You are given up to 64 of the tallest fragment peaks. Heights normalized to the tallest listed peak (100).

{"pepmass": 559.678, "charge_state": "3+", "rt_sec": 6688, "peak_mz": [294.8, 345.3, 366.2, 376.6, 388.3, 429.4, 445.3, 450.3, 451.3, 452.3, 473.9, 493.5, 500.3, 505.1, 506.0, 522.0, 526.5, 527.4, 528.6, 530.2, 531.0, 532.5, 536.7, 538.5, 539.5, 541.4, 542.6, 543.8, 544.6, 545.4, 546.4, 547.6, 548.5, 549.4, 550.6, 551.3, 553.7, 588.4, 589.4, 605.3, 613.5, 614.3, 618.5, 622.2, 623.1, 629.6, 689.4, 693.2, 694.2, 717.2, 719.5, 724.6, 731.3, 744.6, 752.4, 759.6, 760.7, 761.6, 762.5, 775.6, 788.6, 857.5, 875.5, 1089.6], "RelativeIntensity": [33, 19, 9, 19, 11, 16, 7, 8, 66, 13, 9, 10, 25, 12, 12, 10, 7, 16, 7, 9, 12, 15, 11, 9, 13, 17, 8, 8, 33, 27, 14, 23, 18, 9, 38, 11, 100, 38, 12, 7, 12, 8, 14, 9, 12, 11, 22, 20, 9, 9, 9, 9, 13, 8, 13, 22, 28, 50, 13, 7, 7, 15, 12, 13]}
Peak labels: 451.3 [y1+ +K(+304.21)]; 588.4 [y2+ +H]; 294.8 [y2++]; 689.4 [y3+ +T]; 345.3 [y3++]; 445.3 [y5++ +SL]; 473.9 [y6++ +G]; 618.5 [b3+ +(+304.21)-AEL]; 731.3 [b4+ +I]; 788.6 [b5+ +G]; 875.5 [b6+ +S]; 1089.6 [b8+ +LT]; 553.7 [parent-H2O+++]; 452.3 [y1+ iso1]; 589.4 [y2+ iso1]
Assignment: (+304.21)-AELIGSLTHK(+304.21) [very high, 99%]
PTMs: a TMTpro tag on the N-terminus and a TMTpro tag on K10 | Elemental formula: C63[13C]14H131N15[15N]4O21 | Matched intensity: 35% | Organism: Homo sapiens | Neutral mass: 1676.012 Da | Order taken from the database: A1-L3

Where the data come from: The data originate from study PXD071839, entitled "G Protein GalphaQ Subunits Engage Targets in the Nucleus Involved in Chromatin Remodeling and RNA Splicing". The sample originates from Homo sapiens. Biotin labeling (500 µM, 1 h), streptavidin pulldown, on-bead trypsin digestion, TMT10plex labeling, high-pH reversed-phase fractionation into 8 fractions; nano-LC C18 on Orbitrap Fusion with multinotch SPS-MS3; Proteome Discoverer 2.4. Experimental condition: strain: HEK293A; material: cells; extract: streptavidin pulldown of biotinylated proteins; multiplexed conditions: Galphaq(Q209L)-TurboID, Galphaq(wild type)-TurboID, TurboID-CaaX control. Protease for the digest: trypsin. Spectra were acquired by CID fragmentation; the instrument was Orbitrap Fusion. Fragments were measured at unit resolution, so match them within 0.5 m/z.